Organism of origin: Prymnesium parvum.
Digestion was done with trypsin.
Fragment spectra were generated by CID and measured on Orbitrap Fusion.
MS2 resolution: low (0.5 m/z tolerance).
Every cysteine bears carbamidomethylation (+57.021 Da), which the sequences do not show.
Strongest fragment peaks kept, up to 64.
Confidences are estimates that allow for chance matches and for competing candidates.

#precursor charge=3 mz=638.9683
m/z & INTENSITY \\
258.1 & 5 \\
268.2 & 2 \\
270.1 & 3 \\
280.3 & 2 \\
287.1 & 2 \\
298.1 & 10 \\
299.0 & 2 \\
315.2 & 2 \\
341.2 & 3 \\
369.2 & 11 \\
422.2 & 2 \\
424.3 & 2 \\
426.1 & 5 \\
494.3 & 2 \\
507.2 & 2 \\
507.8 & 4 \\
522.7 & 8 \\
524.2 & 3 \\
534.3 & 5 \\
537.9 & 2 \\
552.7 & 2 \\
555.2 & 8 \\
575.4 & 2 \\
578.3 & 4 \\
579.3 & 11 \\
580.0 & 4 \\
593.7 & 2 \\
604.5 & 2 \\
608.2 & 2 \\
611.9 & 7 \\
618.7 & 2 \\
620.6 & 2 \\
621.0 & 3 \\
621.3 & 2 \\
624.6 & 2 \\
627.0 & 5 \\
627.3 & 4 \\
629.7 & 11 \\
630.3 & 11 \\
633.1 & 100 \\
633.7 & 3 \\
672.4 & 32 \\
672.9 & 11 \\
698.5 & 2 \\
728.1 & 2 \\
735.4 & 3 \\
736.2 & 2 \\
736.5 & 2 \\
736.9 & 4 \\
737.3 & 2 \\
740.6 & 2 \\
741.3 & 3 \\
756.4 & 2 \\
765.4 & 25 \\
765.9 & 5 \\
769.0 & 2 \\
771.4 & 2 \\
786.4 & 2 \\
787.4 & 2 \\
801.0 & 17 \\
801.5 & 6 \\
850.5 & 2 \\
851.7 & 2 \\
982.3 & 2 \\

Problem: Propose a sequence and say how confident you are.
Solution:
- QWAGEGELGHDGM[Oxidation]IASLK (0.99)

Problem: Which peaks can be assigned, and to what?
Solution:
- 735.4: y7+
- 850.5: y8+
- 522.7: y10++
- 579.3: y11++
- 672.4: y13++
- 736.9: y14++
- 765.4: y15++
- 801.0: y16++
- 315.2: b2+
- 298.1: b2-NH3+
- 369.2: b3-NH3+
- 555.2: b5-NH3+
- 633.1: precursor-H2O+++

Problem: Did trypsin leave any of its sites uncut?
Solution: Zero missed sites.

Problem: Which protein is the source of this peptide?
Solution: Coronin (AB1Y20_001373, A0AB34KBU8), residues 147 to 164.

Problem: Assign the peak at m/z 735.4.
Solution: The peak at m/z 735.4 comes from y7+, that is, the last 7 residues (GMIASLK), charge 1+.

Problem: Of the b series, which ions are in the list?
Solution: b2.